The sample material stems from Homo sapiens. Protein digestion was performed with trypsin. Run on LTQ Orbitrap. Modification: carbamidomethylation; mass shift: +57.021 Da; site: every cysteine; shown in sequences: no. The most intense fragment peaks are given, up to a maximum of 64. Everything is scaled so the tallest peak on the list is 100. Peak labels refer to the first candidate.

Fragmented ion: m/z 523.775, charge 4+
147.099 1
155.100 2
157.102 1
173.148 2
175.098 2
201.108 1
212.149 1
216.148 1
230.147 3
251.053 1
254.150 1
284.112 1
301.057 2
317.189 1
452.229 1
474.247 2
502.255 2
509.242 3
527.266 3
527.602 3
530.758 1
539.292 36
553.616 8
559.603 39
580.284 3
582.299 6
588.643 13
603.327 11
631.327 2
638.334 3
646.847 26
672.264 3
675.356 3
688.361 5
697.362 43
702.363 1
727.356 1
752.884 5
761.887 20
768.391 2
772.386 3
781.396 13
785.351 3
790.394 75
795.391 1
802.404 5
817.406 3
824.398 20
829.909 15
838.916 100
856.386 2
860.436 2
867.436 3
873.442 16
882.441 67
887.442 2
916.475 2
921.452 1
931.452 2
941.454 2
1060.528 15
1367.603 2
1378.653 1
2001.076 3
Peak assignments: 452.229 [y4], 509.242 [y5 +G], 580.284 [y6 +A], 727.356 [y7 +F], 824.398 [y8 +P], 539.292 [y10++ +PR], 603.327 [y11++ +K], 646.847 [y12++ +S], 697.362 [y13++ +T], 761.887 [y14++ +E], 790.394 [y15++ +G], 527.266 [y15+++], 838.916 [y16++ +P], 882.441 [y17++ +S], 588.643 [y17+++], 631.327 [y18+++ +K], 887.442 [b9], 1060.528 [y10-NH3], 530.758 [y10-NH3++], 638.334 [y12-NH3++], 688.361 [y13-H2O++], 752.884 [y14-H2O++], 781.396 [y15-H2O++], 829.909 [y16-H2O++], 873.442 [y17-H2O++], 230.147 [internal TK], 527.602 [y15+++ isotope]
Ranking:
* VTKSPGETSKPRPFAGGGYR (confidence 0.99)
Molecular formula: C92H146N28O28 | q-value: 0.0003 | Protein: NSFL1 cofactor p47 (NSFL1C, Q9UNZ2) | Species: Homo sapiens | Precursor neutral mass: 2091.071 Da | Residues the ladder does not order: V1-T2, P11-R12, G17-R20